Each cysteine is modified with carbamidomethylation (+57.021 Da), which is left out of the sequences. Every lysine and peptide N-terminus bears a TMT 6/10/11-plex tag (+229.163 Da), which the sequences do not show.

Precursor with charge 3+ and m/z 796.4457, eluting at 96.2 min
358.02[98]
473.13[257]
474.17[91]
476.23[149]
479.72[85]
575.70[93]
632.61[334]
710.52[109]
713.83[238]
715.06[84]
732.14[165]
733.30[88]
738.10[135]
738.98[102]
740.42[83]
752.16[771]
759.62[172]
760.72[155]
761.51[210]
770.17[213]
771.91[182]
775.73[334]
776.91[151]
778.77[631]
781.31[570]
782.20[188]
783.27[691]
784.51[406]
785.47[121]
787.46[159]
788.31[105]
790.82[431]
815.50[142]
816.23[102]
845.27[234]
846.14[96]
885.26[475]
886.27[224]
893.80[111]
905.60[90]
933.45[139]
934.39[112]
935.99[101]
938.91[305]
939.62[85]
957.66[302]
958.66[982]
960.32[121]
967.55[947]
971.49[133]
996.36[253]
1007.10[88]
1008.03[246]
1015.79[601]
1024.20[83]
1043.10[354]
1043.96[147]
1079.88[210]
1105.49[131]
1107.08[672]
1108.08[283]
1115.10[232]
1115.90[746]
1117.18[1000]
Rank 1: QCTLLLFLQRPWEVAQR
Assignment confidence: 0.99
Formula: C106[13C]4H176N29[15N]O27S
Monoisotopic mass: 2386.3146 Da
Precursor error: +0.3 ppm
Intensity explained: 27%
Bonds covered: 8 of 16
From protein: Trafficking protein particle complex subunit 10 (Trappc10, Q3TLI0)
Precursor neutral mass: 2386.315 Da
Fragment ions: 358.02: b1, 473.13: y4, 474.17: y4 iso1, 732.14: b4, 733.30: b4 iso1, 752.16: b10(2+), 771.91: y12(2+), 845.27: b5, 846.14: b5 iso1, 885.26: y7, 886.27: y7 iso1, 957.66: b13(2+), 1015.79: y16(2+), 1043.10: b15(2+), 1105.49: b7, 1107.08: b16(2+)

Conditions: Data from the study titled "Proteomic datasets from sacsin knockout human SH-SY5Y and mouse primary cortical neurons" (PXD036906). The sample derives from Mus musculus. Protease for the digest: trypsin. Fragmented by CID. Fragment tolerance: 0.5 m/z.